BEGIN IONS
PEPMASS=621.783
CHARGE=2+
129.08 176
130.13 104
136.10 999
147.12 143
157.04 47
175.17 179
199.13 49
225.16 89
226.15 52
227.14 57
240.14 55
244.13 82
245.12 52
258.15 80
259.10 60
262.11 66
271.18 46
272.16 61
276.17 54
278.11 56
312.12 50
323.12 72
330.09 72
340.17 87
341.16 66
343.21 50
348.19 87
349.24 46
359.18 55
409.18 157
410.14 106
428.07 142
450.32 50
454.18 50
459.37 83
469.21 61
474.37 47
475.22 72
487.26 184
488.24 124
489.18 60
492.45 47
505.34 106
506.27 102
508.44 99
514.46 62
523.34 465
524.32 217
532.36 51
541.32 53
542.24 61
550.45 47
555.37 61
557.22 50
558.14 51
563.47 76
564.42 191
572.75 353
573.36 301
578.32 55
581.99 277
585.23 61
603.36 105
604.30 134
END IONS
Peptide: no confident match
Neutral mass: 1241.551 Da

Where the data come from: The sample is from Mus musculus. The mass spectrometer was Orbitrap Fusion Lumos. Low-resolution MS/MS; allow 0.5 m/z on fragment masses.